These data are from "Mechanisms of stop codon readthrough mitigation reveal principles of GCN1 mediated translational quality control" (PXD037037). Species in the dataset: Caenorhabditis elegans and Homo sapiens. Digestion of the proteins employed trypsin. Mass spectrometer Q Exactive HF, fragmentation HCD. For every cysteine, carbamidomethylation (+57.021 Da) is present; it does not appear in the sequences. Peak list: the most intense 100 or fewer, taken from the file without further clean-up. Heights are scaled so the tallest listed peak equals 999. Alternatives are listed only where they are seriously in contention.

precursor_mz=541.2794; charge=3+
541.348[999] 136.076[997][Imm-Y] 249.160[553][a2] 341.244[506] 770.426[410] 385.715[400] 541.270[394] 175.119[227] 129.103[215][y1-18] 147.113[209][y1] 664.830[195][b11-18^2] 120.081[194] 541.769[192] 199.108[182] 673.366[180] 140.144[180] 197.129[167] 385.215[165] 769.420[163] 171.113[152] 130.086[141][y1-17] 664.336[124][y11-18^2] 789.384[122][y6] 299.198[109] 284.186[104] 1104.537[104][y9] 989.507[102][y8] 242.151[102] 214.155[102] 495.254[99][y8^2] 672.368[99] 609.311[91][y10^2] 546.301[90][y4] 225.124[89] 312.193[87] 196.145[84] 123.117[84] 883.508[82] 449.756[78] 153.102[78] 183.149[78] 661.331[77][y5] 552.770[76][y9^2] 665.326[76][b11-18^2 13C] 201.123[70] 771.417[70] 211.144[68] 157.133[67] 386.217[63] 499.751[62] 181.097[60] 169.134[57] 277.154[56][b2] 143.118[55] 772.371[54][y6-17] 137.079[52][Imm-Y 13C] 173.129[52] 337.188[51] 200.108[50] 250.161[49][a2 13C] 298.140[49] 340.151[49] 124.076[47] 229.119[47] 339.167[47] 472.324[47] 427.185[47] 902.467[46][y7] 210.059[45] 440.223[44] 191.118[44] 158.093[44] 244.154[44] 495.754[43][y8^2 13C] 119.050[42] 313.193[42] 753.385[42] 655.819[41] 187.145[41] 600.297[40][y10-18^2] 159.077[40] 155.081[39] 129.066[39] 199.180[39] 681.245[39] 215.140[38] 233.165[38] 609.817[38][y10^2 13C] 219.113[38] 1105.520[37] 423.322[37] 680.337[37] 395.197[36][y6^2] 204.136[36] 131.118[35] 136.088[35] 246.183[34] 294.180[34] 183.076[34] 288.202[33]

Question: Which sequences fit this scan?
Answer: YIQLDSLQDRNEK
P(correct): 0.99

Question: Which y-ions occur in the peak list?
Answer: y1, y4, y5, y6, y7, y8, y9 and y10.